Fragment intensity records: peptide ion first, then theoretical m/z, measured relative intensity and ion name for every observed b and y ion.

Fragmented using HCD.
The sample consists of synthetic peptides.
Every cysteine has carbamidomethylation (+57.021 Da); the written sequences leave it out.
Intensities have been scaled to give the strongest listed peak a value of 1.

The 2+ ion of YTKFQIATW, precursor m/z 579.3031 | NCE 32
205.097|1.00 [y(1)]
306.145|0.86 [y(2)]
668.340|0.22 [b(5)]
852.461|0.15 [b(7)]
781.424|0.14 [b(6)]
893.488|0.11 [y(7)]
265.118|0.09 [b(2)]
953.509|0.09 [b(8)]
540.282|0.08 [b(4)]
393.213|0.03 [b(3)]
426.734|0.03 [b(7)^2]
994.536|0.03 [y(8)]

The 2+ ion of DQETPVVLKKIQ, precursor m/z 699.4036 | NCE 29
244.093|1.00 [b(2)]
373.135|0.63 [b(3)]
924.624|0.53 [y(8)]
474.183|0.40 [b(4)]
147.076|0.30 [y(1)]
462.816|0.21 [y(8)^2]
626.369|0.20 [b(11)^2]
388.255|0.18 [y(3)]
516.350|0.17 [y(4)]
629.434|0.15 [y(5)]
260.160|0.13 [y(2)]
1025.672|0.12 [y(9)]
513.340|0.11 [y(9)^2]
728.503|0.11 [y(6)]
577.861|0.08 [y(10)^2]
641.890|0.08 [y(11)^2]
1138.647|0.08 [b(10)]
1154.714|0.08 [y(10)]
769.373|0.07 [b(7)]
882.457|0.05 [b(8)]
670.304|0.04 [b(6)]
569.827|0.03 [b(10)^2]
827.571|0.03 [y(7)]
571.236|0.02 [b(5)]

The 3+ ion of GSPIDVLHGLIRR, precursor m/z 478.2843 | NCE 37
539.828|1.00 [y(9)^2]
596.370|0.69 [y(10)^2]
482.314|0.57 [y(8)^2]
644.896|0.31 [y(11)^2]
175.119|0.24 [y(1)]
376.238|0.17 [y(6)^2]
432.780|0.15 [y(7)^2]
614.410|0.11 [y(5)]
145.061|0.08 [b(2)]
751.469|0.06 [y(6)]
307.708|0.02 [y(5)^2]
444.304|0.02 [y(3)]
557.388|0.02 [y(4)]
864.553|0.02 [y(7)]
331.220|0.01 [y(2)]